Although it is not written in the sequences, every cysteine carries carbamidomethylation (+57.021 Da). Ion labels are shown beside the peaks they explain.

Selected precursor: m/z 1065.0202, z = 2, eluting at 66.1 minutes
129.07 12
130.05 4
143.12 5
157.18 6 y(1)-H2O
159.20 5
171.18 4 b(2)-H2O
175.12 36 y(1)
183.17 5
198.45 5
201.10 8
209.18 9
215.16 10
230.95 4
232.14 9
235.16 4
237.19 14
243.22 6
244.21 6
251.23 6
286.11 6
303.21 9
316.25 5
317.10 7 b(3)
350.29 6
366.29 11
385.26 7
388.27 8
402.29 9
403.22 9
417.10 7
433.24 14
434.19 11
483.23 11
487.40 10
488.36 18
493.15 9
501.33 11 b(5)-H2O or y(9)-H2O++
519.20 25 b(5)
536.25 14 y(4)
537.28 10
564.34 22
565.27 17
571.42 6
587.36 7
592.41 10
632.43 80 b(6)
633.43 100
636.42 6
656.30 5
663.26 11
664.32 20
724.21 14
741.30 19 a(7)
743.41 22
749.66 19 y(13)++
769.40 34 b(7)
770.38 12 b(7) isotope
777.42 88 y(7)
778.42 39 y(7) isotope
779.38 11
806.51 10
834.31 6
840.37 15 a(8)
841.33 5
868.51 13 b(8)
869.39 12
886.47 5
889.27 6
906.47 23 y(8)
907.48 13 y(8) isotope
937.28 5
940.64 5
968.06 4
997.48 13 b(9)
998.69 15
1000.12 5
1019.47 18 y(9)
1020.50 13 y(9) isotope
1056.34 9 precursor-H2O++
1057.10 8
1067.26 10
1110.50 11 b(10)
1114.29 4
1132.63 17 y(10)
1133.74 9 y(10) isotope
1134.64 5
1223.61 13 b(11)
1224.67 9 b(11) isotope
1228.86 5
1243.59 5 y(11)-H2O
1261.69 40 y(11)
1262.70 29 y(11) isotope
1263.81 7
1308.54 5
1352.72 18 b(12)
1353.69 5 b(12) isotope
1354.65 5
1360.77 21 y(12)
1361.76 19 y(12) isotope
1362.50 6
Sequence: MGQSDIHVELLEPGSPTYR, probability 99%
Elemental formula: C92H145N25O31S
Matched intensity: 52%
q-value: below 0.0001
Protein: L-threonine dehydratase (ilvA, I7FDH8)
Protein positions: 409-427
Taxon: Mycolicibacterium smegmatis
Observed mass: 2128.026 Da

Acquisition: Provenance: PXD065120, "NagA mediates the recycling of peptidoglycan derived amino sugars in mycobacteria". Sample from Mycolicibacterium smegmatis. Sample details: material: whole cells; medium: Middlebrook 7H9; time: mid-exponential phase (OD600 0.8); genotype: wild type. The protease used was trypsin. Recorded on Orbitrap Fusion. Fragment m/z values are accurate only to about 0.5.